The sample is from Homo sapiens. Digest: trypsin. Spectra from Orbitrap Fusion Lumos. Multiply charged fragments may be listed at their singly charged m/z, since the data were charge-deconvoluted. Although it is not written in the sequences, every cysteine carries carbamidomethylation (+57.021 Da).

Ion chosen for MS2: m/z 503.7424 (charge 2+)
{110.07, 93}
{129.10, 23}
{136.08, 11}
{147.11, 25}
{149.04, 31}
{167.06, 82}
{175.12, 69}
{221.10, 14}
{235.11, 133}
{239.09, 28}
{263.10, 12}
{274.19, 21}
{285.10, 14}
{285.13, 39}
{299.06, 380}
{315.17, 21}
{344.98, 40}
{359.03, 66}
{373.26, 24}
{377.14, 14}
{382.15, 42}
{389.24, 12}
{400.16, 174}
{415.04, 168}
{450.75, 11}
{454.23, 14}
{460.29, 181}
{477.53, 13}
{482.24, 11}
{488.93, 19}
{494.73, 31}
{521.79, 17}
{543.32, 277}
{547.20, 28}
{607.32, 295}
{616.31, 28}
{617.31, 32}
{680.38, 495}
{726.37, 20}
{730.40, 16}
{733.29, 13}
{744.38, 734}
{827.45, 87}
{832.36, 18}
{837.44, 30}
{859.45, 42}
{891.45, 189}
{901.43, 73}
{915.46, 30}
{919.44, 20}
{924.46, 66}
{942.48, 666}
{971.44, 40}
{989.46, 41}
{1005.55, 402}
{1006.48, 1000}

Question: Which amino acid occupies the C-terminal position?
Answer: R = arginine.

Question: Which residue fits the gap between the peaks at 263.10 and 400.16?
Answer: The spacing of 137.06 matches histidine (H), whose residue mass is 137.06.

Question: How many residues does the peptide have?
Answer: It has 8 residues.

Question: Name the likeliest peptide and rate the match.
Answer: DFHM[Oxidation]SVVR
Conf.: 99%

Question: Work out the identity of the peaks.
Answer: {"1006.48": "p", "744.38": "y6", "680.38": "y6-CH4SO", "607.32": "y5", "543.32": "y5-CH4SO", "891.45": "y7", "460.29": "y4", "400.16": "b3", "235.11": "a2", "110.07": "immonium H", "827.45": "y7-CH4SO", "175.12": "y1", "382.15": "b3-H2O", "494.73": "p-H2O++", "547.20": "b4", "373.26": "y3", "274.19": "y2", "726.37": "y6-H2O", "832.36": "b7", "733.29": "b6", "263.10": "b2"}

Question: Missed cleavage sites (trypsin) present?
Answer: None were missed.